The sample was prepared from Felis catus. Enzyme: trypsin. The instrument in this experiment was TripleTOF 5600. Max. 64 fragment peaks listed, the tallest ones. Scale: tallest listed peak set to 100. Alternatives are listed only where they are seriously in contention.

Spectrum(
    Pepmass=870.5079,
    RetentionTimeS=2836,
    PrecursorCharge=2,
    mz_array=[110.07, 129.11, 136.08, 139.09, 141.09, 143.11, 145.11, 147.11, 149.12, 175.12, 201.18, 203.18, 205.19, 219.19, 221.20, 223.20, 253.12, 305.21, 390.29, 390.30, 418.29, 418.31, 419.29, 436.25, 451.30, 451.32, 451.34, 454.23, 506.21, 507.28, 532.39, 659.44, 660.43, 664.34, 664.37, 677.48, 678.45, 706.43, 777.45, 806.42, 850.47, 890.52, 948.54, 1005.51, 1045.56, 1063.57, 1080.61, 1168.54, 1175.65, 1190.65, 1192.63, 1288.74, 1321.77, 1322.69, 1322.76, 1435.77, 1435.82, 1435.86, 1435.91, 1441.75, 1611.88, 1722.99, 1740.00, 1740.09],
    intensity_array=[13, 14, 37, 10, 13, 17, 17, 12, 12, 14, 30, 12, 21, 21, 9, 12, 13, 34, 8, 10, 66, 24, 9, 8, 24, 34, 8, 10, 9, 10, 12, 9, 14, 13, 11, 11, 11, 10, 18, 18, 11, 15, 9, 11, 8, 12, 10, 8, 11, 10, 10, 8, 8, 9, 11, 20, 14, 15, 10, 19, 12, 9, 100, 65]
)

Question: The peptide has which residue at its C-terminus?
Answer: Lysine [K].

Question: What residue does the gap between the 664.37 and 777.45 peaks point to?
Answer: The gap is 113.08, which matches leucine or isoleucine (L/I), residue mass 113.08.

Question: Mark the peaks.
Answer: 451.32: y1; 678.45: y3; 418.29: b1; 664.37: b3; 777.45: b4; 890.52: b5; 1190.65: b8; 390.30: a1

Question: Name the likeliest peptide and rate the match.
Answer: {"(itraq8)-IMDLLGDQVK(itraq8)": "very high, 99%"}

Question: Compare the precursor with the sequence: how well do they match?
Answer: Calculated m/z: 870.5129; error: -5.8 ppm.